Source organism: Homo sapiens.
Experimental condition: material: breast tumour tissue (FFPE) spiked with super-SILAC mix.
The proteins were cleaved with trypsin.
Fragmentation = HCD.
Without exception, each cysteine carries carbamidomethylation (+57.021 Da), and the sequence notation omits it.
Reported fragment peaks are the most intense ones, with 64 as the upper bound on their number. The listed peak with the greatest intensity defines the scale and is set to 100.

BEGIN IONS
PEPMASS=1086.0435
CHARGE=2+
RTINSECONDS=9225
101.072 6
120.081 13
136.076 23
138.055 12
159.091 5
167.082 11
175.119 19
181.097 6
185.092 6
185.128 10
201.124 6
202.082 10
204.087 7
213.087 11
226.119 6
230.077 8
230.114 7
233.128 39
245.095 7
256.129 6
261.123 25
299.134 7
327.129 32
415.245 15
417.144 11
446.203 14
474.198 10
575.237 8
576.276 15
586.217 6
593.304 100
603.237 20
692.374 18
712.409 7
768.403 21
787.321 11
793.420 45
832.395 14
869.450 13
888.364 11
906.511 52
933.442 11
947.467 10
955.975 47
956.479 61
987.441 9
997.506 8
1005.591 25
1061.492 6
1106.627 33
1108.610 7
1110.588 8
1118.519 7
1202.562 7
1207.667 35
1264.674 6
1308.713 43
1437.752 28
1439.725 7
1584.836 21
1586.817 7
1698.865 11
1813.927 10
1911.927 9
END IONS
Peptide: PYPN(deam)NFETTTVITVPTGYR
Estimated probability: 85%
Lower-ranked matches: PYPNN(deam)FETTTVITVPTGYR [15%]
Localization is not certain.
Modified residues: deamidation on N4; Error: +6.5 ppm; Share of listed intensity explained: 70%; Backbone bonds with an ion: 13 of 18; Protein's organism: Homo sapiens; Measured neutral mass: 2170.072 Da
Ions assigned (best match): y1 = 175.119; y5 = 593.304; y6 = 692.374; y7 = 793.420; y8 = 906.511; y10 = 1106.627; y11 = 1207.667; y12 = 1308.713; y13 = 1437.752; y14 = 1584.836; y15 = 1698.865; y16 = 1813.927; y17 2+ = 955.975; b2 = 261.123; y5-NH3 = 576.276; y17-NH3 2+ = 947.467; a2 = 233.128; internal-PN(deam)-CO = 185.092; internal-TV = 201.124; internal-N(deam)N-CO = 202.082; internal-PN(deam) = 213.087; internal-N(deam)N = 230.077; internal-PTG = 256.129; internal-PN(deam)N = 327.129; internal-PN(deam)NF = 474.198; internal-PN(deam)NFE = 603.237; imm. F = 120.081; imm. Y = 136.076; y17 2+ isotope = 956.479